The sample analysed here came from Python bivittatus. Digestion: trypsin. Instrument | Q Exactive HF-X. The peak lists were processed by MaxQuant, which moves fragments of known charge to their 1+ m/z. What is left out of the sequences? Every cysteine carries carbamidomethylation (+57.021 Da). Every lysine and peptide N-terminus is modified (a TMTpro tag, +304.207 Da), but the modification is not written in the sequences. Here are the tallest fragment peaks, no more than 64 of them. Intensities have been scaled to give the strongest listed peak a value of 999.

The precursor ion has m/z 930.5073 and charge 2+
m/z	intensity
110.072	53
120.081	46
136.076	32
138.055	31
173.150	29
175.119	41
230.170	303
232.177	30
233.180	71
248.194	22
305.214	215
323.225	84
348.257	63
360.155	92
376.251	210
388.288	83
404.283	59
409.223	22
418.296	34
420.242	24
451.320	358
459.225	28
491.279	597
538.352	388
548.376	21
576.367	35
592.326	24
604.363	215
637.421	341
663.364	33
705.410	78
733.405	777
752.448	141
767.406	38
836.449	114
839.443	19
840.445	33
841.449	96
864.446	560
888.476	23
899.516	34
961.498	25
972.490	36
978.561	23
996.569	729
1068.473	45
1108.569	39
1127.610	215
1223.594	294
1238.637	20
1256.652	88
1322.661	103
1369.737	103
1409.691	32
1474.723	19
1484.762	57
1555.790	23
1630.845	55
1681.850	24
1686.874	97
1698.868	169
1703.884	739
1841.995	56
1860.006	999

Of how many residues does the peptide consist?
The peptide has 11 residues.

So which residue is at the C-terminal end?
Lysine, i.e. K.

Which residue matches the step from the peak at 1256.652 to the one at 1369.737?
The gap comes to 113.085. The residue that fits is leucine or isoleucine (L/I), residue mass 113.084.

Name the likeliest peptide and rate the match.
ADIEMPFDVSK
Match confidence: near certain, 99%

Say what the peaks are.
  451.320 y1 +K
  538.352 y2 +S
  637.421 y3 +V
  752.448 y4 +D
  899.516 y5 +F
  996.569 y6 +P
  1127.610 y7 +M
  1256.652 y8 +E
  1369.737 y9 +I
  1484.762 y10 +D
  376.251 b1 +A
  491.279 b2 +D
  604.363 b3 +I
  733.405 b4 +E
  864.446 b5 +M
  961.498 b6 +P
  1108.569 b7 +F
  1223.594 b8 +D
  1322.661 b9 +V
  1409.691 b10 +S
  978.561 y6-H2O
  1238.637 y8-H2O
  348.257 a1
  576.367 a3
  705.410 a4
  836.449 a5
  1860.006 parent
  360.155 internal PFD
  459.225 internal PFDV
  120.081 imm(F)
  305.214 intact tag

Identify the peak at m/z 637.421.
The ion at m/z 637.421 is y3, corresponding to the last 3 residues (VSK), charge 1+.